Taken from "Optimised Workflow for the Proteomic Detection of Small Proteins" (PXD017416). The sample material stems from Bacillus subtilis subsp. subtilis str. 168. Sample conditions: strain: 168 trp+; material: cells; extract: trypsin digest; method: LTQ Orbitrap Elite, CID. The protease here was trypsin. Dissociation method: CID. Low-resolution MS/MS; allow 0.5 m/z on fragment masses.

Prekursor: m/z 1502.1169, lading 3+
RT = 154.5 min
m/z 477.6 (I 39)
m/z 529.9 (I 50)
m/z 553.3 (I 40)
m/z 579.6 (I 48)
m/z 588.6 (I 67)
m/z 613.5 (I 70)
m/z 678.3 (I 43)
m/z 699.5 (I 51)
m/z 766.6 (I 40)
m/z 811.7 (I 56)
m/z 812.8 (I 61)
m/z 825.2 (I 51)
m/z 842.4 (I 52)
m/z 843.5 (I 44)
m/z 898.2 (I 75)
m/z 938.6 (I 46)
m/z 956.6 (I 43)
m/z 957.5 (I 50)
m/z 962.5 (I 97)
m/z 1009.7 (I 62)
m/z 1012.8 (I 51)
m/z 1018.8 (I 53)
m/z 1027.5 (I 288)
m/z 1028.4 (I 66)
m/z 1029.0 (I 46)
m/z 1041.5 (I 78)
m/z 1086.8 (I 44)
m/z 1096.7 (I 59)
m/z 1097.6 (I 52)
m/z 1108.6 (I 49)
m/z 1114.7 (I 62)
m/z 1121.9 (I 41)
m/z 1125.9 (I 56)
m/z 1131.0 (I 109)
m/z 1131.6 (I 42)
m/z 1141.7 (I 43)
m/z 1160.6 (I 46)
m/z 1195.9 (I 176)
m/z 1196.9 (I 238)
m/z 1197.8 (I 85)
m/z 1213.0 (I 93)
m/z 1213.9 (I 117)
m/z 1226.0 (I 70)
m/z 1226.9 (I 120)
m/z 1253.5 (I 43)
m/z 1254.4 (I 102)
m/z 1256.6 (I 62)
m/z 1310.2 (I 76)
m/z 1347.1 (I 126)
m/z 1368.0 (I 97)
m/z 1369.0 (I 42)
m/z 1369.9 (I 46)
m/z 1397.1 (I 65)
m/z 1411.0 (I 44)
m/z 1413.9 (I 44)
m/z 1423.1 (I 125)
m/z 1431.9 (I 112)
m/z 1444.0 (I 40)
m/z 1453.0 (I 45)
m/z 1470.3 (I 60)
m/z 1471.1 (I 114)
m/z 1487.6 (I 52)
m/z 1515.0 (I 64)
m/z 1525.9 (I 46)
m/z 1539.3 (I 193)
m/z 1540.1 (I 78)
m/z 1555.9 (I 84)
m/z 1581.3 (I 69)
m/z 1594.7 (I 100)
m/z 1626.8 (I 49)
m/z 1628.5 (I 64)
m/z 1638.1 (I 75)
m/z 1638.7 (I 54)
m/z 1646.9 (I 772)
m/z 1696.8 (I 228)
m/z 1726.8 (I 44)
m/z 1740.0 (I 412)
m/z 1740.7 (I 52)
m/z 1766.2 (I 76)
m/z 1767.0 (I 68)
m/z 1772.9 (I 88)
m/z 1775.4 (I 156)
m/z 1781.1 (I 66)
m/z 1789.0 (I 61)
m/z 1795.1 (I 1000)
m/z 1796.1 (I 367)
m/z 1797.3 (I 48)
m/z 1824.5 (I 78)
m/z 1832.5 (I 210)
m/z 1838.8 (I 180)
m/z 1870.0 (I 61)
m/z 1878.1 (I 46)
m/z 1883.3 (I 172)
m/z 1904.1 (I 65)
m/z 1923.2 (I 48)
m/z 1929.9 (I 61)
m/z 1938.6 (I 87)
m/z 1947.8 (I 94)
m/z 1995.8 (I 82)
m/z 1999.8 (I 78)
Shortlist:
- [+57.0215]-PETIDQTNASVSQSQQDLIDQLLKPEVQESLTVLVDQLPK: tentative
Precursor neutral mass: 4503.329 Da
Assigned peaks: b5 613.5, y6 699.5, y7 812.8, b7 842.4, b8-H2O 938.6, b8 956.6, y9 1012.8, b9 1027.5, b9 isotope 1028.4, b10-H2O 1096.7, y10 1125.9, y11-NH3 or b11-H2O 1195.9, y21++ 1196.9, y11 1213.0, b11 1213.9, y22++ 1253.5, b24-H2O++ 1347.1, y27++ 1539.3, b15-NH3 1626.8, b29++ or y29++ 1646.9, y32++ 1775.4, y16 1795.1, y16 isotope 1796.1, y33++ 1832.5, y17 1923.2